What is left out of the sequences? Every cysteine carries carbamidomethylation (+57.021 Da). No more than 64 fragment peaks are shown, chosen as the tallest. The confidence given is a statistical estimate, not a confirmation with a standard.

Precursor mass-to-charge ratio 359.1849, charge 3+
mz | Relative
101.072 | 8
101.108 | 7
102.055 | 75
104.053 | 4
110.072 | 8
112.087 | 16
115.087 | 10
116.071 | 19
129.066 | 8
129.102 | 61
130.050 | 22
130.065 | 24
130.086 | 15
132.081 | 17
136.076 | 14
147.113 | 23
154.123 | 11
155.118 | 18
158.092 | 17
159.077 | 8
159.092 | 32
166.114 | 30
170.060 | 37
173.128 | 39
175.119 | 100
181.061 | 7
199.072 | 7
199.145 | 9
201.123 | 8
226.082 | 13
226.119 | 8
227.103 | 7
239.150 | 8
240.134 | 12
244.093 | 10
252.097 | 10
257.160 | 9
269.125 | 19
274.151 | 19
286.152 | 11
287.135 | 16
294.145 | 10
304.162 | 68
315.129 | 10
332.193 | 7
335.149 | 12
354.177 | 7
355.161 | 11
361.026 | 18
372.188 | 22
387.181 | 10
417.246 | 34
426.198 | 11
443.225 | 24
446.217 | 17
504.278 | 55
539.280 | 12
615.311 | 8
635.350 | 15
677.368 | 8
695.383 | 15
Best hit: KQDAESLQ[Deamidated]R (99%)
Chemical formula: C43H74N14O18
Calculated mass: 1074.5306 Da
Share of listed intensity explained: 45%
Cleavages seen: 7 of 8
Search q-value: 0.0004
Measured neutral mass: 1074.533 Da
Residues whose order the peaks leave open: K1-Q2
Annotation: 101.072 (imm. Q), 101.108 (a1), 102.055 (imm. E), 112.087 (imm. R-NH3), 158.092 (y1-NH3), 175.119 (y1), 239.150 (b2-H2O), 240.134 (b2-NH3), 257.160 (b2), 286.152 (y2-H2O), 287.135 (y2-NH3), 304.162 (y2), 315.129 (QDA internal), 354.177 (b3-H2O), 355.161 (b3-NH3), 372.188 (b3), 417.246 (y3), 426.198 (b4-NH3), 443.225 (b4), 504.278 (y4), 615.311 (y5-H2O)

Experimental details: The sample comes from Rattus norvegicus. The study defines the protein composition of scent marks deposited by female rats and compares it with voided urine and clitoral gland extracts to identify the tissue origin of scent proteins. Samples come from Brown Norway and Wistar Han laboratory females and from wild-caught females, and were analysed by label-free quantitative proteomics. Sample details: method: nanoLC-MS/MS, data-dependent acquisition, label-free. Peptides were generated by digestion with trypsin.